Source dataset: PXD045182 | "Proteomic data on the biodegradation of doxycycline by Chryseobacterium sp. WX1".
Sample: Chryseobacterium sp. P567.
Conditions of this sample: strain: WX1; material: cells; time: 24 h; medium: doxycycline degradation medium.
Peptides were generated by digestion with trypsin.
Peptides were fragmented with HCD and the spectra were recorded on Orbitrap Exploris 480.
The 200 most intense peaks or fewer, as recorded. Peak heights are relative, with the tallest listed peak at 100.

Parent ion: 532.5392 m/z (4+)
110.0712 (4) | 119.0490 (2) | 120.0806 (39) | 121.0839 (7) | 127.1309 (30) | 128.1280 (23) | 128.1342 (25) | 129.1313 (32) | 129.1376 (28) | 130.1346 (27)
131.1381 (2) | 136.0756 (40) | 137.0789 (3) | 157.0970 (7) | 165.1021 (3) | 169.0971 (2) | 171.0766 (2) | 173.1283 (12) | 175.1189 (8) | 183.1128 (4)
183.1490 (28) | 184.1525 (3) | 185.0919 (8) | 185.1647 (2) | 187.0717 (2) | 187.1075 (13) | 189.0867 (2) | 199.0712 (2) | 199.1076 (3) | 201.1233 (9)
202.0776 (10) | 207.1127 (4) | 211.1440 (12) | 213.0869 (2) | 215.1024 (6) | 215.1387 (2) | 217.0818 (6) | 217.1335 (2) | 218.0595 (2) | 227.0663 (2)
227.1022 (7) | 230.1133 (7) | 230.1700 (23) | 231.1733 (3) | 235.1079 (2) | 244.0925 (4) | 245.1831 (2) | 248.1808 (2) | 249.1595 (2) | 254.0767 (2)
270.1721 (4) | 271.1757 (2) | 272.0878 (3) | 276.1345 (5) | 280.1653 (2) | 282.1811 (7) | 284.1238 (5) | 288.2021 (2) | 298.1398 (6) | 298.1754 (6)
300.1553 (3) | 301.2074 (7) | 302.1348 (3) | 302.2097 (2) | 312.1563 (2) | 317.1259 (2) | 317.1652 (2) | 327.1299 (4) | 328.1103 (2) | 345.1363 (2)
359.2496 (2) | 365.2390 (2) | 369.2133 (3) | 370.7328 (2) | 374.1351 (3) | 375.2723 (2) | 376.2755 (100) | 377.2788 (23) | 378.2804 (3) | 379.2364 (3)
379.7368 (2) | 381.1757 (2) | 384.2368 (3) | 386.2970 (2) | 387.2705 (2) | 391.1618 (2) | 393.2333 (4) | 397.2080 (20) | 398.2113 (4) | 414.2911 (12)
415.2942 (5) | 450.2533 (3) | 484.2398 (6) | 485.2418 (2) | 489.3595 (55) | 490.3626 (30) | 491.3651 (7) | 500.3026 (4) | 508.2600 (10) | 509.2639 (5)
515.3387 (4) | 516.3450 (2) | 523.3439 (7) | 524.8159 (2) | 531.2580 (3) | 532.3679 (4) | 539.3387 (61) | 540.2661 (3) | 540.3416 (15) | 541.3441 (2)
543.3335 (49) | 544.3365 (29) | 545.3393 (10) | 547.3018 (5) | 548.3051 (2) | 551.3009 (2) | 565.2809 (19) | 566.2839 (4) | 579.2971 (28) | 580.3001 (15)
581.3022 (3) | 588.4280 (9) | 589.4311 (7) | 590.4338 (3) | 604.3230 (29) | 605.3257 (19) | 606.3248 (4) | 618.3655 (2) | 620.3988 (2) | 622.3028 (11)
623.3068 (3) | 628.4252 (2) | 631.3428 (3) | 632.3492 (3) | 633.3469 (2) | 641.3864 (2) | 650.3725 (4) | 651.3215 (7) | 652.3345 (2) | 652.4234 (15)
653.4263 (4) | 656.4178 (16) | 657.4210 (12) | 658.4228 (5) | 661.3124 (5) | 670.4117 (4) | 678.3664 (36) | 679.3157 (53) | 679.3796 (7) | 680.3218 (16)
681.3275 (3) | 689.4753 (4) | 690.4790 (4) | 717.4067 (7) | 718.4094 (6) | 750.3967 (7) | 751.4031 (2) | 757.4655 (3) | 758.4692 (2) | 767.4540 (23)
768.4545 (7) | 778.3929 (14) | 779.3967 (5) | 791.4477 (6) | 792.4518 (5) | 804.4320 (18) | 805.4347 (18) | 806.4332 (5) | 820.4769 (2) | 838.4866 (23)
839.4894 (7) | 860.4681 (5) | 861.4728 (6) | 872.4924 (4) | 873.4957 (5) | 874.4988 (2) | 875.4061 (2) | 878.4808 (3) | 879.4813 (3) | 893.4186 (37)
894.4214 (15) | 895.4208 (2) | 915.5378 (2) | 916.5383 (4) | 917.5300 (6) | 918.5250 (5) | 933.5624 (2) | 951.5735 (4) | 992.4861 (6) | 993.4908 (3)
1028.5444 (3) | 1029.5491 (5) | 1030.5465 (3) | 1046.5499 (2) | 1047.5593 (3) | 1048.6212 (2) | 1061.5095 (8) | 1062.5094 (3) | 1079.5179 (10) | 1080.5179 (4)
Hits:
#1 [+229.1629]-YGDGGVDVSPIADLYK[+229.1629]	0.99
Mods: a TMT 6/10/11-plex tag on the N-terminus and a TMT 6/10/11-plex tag on K16; Monoisotopic mass: 2126.1301 Da; Precursor mass error: -1.1 ppm; Matched intensity: 43%; Cleavages seen: 14 of 15; Measured neutral mass: 2126.128 Da; Residues whose order the peaks leave open: G5-V6
Marked peaks:
mz,ion
376.2755,y1
539.3387,y2
270.1721,y2++
652.4234,y3
767.4540,y4
838.4866,y5
951.5735,y6
1048.6212,y7
524.8159,y7++
393.2333,b1
450.2533,b2
565.2809,b3
622.3028,b4
778.3929,b6
893.4186,b7
992.4861,b8
1079.5179,b9
359.2496,y1-NH3
820.4769,y5-H2O
933.5624,y6-H2O
661.3124,b5-H2O
875.4061,b7-H2O
1061.5095,b9-H2O
365.2390,a1
750.3967,a6
280.1653,SPI-H2O internal
282.1811,PIA internal
284.1238,DVS-H2O internal
298.1754,SPI internal
300.1553,IAD internal
302.1348,DVS internal
369.2133,SPIA internal
397.2080,PIAD internal
136.0756,Y immonium
230.1700,cleaved tag
127.1309,reporter ion
128.1280,reporter ion
128.1342,reporter ion
129.1313,reporter ion
129.1376,reporter ion
130.1346,reporter ion
131.1381,reporter ion
137.0789,Y immonium isotope
231.1733,cleaved tag isotope
377.2788,y1 isotope
378.2804,y1 2nd isotope
398.2113,PIAD internal isotope
540.3416,y2 isotope
541.3441,y2 2nd isotope
566.2839,b3 isotope
623.3068,b4 isotope
653.4263,y3 isotope
751.4031,a6 isotope
768.4545,y4 isotope
779.3967,b6 isotope
839.4894,y5 isotope
894.4214,b7 isotope
895.4208,b7 2nd isotope
993.4908,b8 isotope
1062.5094,b9-H2O isotope
1080.5179,b9 isotope